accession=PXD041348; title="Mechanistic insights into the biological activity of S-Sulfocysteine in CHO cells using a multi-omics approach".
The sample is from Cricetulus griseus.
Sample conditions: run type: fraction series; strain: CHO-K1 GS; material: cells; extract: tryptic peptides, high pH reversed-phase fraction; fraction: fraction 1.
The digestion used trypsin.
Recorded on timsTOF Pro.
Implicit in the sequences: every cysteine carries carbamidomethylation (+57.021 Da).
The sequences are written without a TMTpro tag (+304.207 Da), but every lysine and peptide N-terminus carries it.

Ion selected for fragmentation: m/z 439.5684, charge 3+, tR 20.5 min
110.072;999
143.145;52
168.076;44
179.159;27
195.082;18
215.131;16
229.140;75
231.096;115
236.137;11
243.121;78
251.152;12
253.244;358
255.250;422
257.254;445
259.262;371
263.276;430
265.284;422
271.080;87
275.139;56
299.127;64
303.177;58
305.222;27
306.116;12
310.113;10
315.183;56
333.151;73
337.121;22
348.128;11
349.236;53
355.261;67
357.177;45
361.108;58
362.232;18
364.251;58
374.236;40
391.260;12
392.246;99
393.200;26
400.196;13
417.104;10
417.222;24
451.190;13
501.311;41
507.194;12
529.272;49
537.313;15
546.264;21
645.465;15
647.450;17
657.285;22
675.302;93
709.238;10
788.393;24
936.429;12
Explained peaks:
110.072	Imm-H
303.177	y2
364.251	a1
392.246	b1
400.196	y3-NH3
417.222	y3
501.311	a2
546.264	y4
657.285	y5-H2O
675.302	y5
788.393	y6
Proposed sequence: SHIEENQR (confident, 99%)
Mods: only the fixed ones
Error: +2.2 ppm
Intensity explained: 28%
Bonds covered: 6 of 7
Stretches of unproven order: Q7-R8